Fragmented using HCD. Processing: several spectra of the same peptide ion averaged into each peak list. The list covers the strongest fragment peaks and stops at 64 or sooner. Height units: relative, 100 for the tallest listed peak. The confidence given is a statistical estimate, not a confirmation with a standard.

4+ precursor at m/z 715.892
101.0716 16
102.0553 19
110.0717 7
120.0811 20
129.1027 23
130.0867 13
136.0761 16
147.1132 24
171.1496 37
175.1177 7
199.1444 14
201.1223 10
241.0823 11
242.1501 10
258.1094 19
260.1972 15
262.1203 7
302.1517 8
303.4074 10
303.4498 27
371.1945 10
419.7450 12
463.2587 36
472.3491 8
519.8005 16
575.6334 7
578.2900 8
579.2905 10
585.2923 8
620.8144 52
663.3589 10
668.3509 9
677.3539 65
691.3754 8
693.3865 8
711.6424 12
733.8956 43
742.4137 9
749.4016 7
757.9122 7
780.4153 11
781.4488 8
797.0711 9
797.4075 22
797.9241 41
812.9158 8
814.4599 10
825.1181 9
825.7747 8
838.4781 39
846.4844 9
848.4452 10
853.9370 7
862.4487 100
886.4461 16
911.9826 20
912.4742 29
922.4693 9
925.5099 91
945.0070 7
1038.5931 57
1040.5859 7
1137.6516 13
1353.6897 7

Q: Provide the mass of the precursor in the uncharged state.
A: With 1.00728 as the proton mass, (m/z − 1.00728) × 4 = 2859.539 Da.

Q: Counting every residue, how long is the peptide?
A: The peptide has 25 residues.

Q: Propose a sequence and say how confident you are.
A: VVW[+3.9949]HNRPFEAIIQEVISGGHDLVLK (0.99)

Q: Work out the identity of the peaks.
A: 101.0716 immonium Q, 102.0553 immonium E, 110.0717 immonium H, 120.0811 immonium F, 129.1027 y1-H2O, 130.0867 y1-NH3, 147.1132 y1, 171.1496 a2, 199.1444 b2, 201.1223 int IS, 242.1501 y6³⁺, 258.1094 int QE, 260.1972 y2, 371.1945 int IQE, 419.7450 y8²⁺, 463.2587 y9²⁺, 472.3491 y4, 519.8005 y10²⁺, 585.2923 b9²⁺, 620.8144 b10²⁺, 668.3509 b11-H2O²⁺, 677.3539 b11²⁺, 711.6424 parent-NH3⁴⁺, 733.8956 b12²⁺, 781.4488 y7, 797.0711 b21³⁺, 797.4075 b21³⁺ iso1, 797.9241 b13²⁺, 838.4781 y8, 846.4844 y16²⁺, 853.9370 b14-NH3²⁺, 862.4487 b14²⁺, 911.9826 b15²⁺, 912.4742 b15²⁺ iso1, 925.5099 y9, 1038.5931 y10, 1137.6516 y11, 1353.6897 b11

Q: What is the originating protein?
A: Universal stress protein E (uspE, P0AAC0), residues 90 to 114.

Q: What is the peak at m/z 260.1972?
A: For m/z 260.1972, the assignment is y2: the last 2 residues (LK), charge 1+.

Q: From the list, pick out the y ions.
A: y1, y2, y4, y6, y7, y8, y9, y10, y11 and y16.